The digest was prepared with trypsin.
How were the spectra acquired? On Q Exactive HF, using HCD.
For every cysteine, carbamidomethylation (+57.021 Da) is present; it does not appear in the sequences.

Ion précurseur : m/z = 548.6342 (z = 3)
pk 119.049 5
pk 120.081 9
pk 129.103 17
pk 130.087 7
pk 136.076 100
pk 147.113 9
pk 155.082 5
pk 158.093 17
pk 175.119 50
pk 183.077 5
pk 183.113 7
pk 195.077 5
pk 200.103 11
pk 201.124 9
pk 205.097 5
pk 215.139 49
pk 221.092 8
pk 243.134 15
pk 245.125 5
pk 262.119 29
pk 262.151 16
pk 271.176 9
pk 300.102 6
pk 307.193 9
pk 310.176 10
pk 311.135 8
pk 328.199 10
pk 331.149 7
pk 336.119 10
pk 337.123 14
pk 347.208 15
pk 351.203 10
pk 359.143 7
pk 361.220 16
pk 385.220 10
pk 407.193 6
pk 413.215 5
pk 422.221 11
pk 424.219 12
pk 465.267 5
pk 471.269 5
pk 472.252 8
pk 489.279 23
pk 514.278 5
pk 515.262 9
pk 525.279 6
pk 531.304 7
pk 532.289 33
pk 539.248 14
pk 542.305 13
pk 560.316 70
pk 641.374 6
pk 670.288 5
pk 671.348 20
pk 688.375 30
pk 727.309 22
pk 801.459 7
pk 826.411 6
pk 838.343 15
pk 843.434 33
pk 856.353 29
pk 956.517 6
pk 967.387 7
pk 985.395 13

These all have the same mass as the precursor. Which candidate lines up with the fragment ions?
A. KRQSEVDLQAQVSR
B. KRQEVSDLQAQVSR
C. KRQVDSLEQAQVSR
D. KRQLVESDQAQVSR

The answer is B, KRQEVSDLQAQVSR.

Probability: 99%
Peak identities: 175.119 (y1), 262.151 (y2), 361.220 (y3), 489.279 (y4), 560.316 (y5), 688.375 (y6), 801.459 (y7), 542.305 (b4), 641.374 (b5), 843.434 (b7), 422.221 (b7 2+), 956.517 (b8), 158.093 (y1-NH3), 245.125 (y2-NH3), 471.269 (y4-H2O), 472.252 (y4-NH3), 671.348 (y6-NH3), 525.279 (b4-NH3), 826.411 (b7-NH3), 413.215 (b7-H2O 2+)